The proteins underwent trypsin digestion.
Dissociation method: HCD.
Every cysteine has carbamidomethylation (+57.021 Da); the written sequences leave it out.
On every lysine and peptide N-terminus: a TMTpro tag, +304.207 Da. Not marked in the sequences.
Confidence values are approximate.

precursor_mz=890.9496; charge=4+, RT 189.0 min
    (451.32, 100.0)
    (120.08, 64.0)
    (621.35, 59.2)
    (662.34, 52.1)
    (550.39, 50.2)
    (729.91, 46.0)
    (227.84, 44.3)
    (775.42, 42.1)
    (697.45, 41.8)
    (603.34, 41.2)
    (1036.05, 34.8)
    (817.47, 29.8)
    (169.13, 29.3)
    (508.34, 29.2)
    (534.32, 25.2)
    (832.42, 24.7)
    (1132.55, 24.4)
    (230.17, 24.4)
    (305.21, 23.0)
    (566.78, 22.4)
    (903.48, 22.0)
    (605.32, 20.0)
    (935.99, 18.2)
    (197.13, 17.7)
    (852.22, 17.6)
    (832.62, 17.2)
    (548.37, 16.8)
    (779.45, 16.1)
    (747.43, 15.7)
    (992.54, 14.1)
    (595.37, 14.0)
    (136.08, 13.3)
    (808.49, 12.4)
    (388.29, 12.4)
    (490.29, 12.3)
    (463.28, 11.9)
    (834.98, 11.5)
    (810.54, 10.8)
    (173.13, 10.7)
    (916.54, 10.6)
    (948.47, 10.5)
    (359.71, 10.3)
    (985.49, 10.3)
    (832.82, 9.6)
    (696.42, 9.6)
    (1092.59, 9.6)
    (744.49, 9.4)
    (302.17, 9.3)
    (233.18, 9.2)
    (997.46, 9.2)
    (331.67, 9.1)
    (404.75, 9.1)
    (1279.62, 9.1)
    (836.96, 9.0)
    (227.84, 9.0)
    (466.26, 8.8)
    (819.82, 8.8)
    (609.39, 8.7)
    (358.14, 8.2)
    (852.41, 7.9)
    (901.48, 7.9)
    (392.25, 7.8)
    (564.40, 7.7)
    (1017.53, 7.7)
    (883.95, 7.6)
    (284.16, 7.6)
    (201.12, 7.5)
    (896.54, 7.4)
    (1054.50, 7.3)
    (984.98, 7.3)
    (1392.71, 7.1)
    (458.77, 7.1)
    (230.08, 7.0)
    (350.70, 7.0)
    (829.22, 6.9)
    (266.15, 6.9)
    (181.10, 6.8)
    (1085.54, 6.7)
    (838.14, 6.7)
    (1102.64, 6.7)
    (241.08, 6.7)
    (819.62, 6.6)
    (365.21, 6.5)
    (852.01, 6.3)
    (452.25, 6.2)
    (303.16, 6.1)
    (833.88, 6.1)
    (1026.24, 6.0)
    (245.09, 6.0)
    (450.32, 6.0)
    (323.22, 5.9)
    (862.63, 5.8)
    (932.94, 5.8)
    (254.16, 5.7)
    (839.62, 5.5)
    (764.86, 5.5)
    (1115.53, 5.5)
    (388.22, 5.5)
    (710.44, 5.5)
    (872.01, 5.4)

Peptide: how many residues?
The peptide has 27 residues.

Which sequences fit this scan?
GQDGLQNDFLSIS[Phospho]EDVPRPPDTVSTGK
P(correct): 98%

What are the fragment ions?
120.08 is immonium F, 169.13 is int(VP-CO), 173.13 is int(LS-CO), 197.13 is int(VP), 201.12 is int(LS), 230.08 is int(ND), 254.16 is int(PR), 305.21 is cleaved tag, 358.14 is int(QND), 451.32 is y1, 490.29 is b2, 508.34 is y2, 603.34 is y9++, 605.32 is b3, 609.39 is y3, 662.34 is b4, 696.42 is y4, 729.91 is y11++, 747.43 is a5, 775.42 is b5, 779.45 is y12++, 836.96 is y13++, 896.54 is y6, 901.48 is y14++, 903.48 is b6, 935.99 is y15-H3PO4++, 984.98 is y15++, 985.49 is y15++ isotope, 992.54 is y16-H3PO4++, 1017.53 is b7, 1036.05 is y17-H3PO4++, 1092.59 is y18-H3PO4++, 1115.53 is b8-NH3, 1132.55 is b8, 1279.62 is b9, 1392.71 is b10